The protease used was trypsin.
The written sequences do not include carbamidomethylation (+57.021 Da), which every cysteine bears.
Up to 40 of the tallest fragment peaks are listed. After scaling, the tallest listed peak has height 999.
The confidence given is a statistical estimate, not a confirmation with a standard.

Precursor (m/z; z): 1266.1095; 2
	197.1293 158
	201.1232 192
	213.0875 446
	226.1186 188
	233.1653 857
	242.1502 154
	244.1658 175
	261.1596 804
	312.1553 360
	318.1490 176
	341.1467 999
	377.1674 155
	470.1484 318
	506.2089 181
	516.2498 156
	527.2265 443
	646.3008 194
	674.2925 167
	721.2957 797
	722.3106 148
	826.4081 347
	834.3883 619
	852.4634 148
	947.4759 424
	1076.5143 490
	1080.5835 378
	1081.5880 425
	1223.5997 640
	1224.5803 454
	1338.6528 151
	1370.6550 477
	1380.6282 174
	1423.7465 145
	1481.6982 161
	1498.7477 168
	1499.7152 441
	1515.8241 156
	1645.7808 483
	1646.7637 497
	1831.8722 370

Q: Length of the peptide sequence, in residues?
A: A total of 20 residues.

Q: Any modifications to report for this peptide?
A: No modifications to list.

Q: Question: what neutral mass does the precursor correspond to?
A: The calculation (m/z − 1.00728) × 2 returns 2530.204 Da.

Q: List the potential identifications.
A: FLVPDQWFQFFEILSQEDDK
Match confidence: very strong, 99%

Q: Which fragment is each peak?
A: 197.1293 internal VP, 201.1232 internal LS, 213.0875 internal PD, 233.1653 a(2), 261.1596 b(2), 312.1553 internal VPD, 341.1467 internal PDQ, 377.1674 y(3), 506.2089 y(4), 527.2265 internal PDQW, 674.2925 internal PDQWF, 721.2957 y(6), 834.3883 y(7), 947.4759 y(8), 1076.5143 y(9), 1223.5997 y(10), 1370.6550 y(11), 1481.6982 y(12)-NH3, 1645.7808 y(13), 1831.8722 y(14)

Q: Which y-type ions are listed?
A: y3, y4, y6, y7, y8, y9, y10, y11, y13 and y14.

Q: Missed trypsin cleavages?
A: The peptide contains none.

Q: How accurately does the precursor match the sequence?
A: The m/z should be 1266.1101 in theory, so the error is -0.5 ppm.